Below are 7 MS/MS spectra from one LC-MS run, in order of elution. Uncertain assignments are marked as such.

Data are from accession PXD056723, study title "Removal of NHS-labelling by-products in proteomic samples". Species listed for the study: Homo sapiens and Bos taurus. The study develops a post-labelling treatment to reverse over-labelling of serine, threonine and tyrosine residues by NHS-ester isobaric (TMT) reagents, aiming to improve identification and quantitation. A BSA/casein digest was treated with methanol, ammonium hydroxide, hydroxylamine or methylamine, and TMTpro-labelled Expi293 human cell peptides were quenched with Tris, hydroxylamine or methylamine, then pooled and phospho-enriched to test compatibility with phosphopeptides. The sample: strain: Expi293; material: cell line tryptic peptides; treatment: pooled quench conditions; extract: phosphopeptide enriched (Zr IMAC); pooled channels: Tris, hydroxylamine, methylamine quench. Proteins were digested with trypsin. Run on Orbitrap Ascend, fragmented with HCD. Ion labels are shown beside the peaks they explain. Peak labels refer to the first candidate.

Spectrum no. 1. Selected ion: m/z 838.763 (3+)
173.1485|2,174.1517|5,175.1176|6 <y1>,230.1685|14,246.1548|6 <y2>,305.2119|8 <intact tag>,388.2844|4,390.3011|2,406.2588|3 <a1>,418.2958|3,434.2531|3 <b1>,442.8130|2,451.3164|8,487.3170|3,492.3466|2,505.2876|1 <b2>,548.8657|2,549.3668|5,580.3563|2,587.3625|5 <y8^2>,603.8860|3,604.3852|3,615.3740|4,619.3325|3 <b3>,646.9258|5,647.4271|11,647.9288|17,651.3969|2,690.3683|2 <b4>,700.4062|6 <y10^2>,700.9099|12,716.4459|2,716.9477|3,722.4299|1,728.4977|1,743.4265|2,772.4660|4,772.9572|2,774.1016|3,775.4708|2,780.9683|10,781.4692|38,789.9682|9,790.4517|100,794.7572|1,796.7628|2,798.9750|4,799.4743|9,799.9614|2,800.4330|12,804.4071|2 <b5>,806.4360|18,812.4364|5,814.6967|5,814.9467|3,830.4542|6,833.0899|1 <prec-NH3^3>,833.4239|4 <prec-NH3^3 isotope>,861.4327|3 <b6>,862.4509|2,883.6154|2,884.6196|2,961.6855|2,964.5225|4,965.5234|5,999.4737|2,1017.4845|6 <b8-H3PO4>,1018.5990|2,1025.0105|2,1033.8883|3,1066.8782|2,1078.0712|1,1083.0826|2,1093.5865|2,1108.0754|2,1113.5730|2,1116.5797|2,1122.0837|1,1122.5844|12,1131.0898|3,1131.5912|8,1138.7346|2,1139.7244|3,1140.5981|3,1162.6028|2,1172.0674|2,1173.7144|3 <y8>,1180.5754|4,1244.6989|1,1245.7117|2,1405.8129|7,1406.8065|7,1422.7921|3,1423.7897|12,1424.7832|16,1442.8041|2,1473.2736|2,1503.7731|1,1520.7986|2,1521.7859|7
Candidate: [+304.2071]-EANANGSS[+79.9663]PEPVK[+304.2071]AVEAR
Probability correct: 70%
Could also be: [+304.2071]-EANANGS[+79.9663]SPEPVK[+304.2071]AVEAR (prob. 20%)
These differ only in where the modification sits.
Source protein: MAP7 domain-containing protein 1 (MAP7D1, Q3KQU3) | Protein's organism: Homo sapiens | Observed mass: 2513.267 Da

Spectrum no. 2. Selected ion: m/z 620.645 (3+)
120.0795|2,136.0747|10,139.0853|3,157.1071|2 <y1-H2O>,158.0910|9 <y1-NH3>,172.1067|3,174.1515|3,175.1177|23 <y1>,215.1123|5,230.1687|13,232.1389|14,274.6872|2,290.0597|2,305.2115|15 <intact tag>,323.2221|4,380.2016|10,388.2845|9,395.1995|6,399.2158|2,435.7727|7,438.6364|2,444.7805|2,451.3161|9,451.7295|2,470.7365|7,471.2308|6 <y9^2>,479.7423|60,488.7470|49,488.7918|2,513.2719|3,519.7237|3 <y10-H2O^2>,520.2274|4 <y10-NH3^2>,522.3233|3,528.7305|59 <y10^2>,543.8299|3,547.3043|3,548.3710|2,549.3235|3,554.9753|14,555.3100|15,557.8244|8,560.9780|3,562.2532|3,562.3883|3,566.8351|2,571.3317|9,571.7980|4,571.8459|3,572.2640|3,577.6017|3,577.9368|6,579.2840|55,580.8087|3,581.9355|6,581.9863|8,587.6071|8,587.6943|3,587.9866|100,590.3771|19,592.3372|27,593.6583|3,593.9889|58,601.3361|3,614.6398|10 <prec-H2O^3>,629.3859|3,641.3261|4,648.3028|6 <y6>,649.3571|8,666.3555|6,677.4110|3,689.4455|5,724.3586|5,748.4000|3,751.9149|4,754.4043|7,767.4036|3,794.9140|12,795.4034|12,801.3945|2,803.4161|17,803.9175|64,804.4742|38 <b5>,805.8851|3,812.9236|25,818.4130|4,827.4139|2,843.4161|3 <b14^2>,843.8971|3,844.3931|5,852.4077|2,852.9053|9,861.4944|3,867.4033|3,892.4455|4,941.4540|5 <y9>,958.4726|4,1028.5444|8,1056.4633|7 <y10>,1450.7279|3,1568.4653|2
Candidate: [+304.2071]-LLSGEDVGHDEGATR
Probability correct: 35%
Observed mass: 1858.913 Da

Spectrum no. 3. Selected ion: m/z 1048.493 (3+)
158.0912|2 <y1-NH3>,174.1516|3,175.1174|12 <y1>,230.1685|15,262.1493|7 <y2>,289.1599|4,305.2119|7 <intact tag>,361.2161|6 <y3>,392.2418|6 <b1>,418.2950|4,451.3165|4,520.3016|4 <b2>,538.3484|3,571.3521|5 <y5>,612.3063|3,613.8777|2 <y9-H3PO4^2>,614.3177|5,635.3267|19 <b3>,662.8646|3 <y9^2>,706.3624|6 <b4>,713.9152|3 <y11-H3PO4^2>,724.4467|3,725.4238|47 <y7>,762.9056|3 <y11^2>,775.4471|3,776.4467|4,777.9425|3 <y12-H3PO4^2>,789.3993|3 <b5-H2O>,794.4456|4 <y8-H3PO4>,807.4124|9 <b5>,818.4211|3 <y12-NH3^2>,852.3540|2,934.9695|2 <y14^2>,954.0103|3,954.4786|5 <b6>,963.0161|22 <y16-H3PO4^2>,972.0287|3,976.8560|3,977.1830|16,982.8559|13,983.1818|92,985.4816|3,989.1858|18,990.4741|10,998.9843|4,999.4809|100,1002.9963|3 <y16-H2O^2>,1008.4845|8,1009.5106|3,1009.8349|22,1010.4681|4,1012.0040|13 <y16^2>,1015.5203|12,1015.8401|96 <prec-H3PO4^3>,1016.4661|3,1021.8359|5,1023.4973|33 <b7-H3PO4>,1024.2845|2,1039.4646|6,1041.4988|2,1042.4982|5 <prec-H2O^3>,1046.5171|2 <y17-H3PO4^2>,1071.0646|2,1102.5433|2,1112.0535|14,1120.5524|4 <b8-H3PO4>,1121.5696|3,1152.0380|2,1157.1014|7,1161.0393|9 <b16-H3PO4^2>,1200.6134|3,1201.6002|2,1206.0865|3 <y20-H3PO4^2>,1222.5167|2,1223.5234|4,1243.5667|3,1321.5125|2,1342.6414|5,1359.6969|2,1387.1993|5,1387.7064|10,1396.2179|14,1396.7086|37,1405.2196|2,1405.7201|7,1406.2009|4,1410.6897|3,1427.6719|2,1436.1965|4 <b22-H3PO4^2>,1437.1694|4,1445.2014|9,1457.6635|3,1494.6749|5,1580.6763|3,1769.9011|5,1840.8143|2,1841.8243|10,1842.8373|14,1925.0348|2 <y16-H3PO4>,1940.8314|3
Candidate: [+304.2071]-SQDATFS[+79.9663]PGSEQAEK[+304.2071]S[+79.9663]PGPIVSR
Probability correct: 99%
PTMs: a TMTpro tag on the N-terminus, phosphorylation on S7, a TMTpro tag on K15 and phosphorylation on S16 | Source protein: Zinc finger C3HC-type protein 1 (ZC3HC1, Q86WB0) | Protein's organism: Homo sapiens | Observed mass: 3142.457 Da

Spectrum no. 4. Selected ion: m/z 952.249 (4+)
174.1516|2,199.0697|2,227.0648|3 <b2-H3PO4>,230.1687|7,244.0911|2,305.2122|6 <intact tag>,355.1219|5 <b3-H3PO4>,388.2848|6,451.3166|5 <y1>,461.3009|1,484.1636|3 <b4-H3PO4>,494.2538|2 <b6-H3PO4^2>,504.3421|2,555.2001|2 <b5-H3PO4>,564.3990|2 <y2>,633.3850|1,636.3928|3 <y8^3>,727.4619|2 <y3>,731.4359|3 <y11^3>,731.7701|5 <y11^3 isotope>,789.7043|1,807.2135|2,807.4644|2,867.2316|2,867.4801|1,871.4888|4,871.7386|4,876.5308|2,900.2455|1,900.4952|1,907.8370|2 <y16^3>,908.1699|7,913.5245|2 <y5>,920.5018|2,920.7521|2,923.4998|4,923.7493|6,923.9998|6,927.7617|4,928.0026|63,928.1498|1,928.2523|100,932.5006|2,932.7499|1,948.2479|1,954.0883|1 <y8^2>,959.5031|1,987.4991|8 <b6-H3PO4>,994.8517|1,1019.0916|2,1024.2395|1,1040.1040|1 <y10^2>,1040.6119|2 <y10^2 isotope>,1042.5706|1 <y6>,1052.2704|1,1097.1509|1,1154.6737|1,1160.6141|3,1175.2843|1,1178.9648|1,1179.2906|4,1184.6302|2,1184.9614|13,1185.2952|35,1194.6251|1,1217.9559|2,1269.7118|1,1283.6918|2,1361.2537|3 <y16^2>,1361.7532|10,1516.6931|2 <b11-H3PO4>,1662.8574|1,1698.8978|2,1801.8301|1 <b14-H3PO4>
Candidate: [+42.0106]-S[+79.9663]DQEAK[+304.2071]PSTEDLGDK[+304.2071]K[+304.2071]EGEYIK[+304.2071]
Probability correct: 90%
PTMs: acetylation on the N-terminus, phosphorylation on S1, a TMTpro tag on K6, a TMTpro tag on K15, a TMTpro tag on K16 and a TMTpro tag on K22 | Observed mass: 3804.967 Da

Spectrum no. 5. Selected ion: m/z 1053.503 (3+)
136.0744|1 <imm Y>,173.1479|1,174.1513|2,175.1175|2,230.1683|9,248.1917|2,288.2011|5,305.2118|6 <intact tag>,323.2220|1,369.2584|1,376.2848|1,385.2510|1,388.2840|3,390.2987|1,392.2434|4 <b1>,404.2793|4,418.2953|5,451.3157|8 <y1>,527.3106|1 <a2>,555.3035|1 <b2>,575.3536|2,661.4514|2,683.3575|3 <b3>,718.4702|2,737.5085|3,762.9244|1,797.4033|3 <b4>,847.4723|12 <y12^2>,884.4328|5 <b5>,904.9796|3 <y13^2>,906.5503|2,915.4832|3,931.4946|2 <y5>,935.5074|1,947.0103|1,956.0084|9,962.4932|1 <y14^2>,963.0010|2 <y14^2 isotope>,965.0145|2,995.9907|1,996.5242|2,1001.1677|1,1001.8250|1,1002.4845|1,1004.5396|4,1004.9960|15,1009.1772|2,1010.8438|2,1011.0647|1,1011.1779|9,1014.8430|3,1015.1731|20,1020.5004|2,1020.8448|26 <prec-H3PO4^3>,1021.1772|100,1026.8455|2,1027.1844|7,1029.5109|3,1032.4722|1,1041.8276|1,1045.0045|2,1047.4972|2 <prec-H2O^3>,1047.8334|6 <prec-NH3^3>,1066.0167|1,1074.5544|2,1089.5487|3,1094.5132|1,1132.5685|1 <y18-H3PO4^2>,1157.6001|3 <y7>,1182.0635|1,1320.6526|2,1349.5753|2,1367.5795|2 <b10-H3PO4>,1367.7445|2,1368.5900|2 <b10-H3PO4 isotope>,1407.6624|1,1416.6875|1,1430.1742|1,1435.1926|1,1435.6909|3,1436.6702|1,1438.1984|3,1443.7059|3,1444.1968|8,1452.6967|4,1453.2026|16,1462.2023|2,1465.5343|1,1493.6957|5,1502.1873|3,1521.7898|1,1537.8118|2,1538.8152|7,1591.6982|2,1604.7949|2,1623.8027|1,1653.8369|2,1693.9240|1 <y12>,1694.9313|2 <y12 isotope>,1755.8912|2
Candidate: [+304.2071]-SYQNSPSS[+79.9663]DDGIRPLPEYSTEK[+304.2071]
Probability correct: 55%
Could also be: [+304.2071]-SYQNSPS[+79.9663]SDDGIRPLPEYSTEK[+304.2071] (prob. 40%); [+304.2071]-SYQNS[+79.9663]PSSDDGIRPLPEYSTEK[+304.2071] (prob. 5%)
These differ only in where the modification sits.
Observed mass: 3157.487 Da

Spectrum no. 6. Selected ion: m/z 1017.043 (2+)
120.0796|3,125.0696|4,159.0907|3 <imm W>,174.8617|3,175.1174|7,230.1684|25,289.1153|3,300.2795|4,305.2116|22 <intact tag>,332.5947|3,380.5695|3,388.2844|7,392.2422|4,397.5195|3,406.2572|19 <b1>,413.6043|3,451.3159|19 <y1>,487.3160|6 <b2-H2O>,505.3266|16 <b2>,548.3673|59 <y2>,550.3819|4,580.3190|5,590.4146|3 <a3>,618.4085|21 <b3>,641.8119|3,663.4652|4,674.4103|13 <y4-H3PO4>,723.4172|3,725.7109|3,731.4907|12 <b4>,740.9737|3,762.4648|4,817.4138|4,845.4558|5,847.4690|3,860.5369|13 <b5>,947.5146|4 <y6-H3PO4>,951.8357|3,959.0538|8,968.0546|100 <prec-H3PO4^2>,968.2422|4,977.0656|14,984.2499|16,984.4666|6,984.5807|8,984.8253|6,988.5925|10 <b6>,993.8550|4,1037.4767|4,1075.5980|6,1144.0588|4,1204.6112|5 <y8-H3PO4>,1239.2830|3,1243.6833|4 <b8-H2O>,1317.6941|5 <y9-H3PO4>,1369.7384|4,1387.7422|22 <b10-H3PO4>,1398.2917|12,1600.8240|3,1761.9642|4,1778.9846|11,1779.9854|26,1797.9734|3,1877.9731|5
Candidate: [+304.2071]-TVIIEQSWGS[+79.9663]PK[+304.2071]
Probability correct: 98%
PTMs: a TMTpro tag on the N-terminus, phosphorylation on S10 and a TMTpro tag on K12 | Observed mass: 2032.071 Da

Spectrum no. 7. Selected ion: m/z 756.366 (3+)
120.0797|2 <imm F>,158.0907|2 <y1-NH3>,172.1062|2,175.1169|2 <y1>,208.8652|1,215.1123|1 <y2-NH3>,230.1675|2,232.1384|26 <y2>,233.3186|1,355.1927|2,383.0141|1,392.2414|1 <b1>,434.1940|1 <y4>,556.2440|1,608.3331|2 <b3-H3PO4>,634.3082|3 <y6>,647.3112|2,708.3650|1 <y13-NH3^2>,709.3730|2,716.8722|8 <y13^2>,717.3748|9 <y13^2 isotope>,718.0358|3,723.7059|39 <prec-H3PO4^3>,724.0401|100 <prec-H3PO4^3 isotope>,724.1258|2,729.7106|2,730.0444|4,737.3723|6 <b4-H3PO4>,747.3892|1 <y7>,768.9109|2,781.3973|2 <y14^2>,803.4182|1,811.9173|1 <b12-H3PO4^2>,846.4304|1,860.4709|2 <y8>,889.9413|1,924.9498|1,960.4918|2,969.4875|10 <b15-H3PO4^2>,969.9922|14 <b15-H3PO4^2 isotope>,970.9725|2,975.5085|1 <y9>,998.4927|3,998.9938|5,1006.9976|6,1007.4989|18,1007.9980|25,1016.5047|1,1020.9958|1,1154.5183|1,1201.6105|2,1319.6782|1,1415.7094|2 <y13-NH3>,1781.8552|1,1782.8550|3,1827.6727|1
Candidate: [+304.2071]-SFS[+79.9663]EPFGRDLLSISDGR
Probability correct: 95%
PTMs: a TMTpro tag on the N-terminus and phosphorylation on S3 | Source protein: Myeloid leukemia factor 1 (MLF1, P58340) | Protein's organism: Homo sapiens | Observed mass: 2266.076 Da